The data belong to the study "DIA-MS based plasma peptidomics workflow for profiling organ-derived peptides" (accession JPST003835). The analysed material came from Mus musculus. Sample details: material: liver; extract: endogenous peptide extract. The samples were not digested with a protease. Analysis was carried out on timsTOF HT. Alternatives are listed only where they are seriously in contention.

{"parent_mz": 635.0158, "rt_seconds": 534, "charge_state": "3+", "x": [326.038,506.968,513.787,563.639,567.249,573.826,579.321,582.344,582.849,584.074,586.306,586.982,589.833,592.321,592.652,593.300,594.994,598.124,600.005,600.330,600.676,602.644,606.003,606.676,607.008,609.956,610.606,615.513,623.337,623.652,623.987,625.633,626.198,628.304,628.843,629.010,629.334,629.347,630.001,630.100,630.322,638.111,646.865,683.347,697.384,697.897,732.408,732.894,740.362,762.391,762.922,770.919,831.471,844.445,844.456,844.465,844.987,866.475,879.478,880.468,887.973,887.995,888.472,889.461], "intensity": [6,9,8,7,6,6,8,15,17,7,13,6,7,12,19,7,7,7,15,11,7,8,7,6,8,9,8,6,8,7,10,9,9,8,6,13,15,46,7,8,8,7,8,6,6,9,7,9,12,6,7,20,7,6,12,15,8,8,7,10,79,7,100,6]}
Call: KSFFTEKRPVNRAVHS
Match confidence: confident, 99%
Modified residues: none
Elemental formula: C85H135N27O23
Explained intensity: 46%
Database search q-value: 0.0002
Taxon: Mus musculus
Measured neutral mass: 1902.026 Da
Order taken from the database: K7-R8, P9-V10, N11-S16
Fragment assignments:
  683.347 y6
  879.478 y8
  582.344 y10++
  646.865 y11++
  697.384 y12++
  770.919 y13++
  844.456 y14++
  887.973 y15++
  592.321 y15+++
  740.362 b6
  573.826 y10-NH3++
  593.300 b5-H2O
  629.010 parent-H2O+++
  629.334 parent-NH3+++
  582.849 y10++ isotope
  592.652 y15+++ isotope
  888.472 y15++ isotope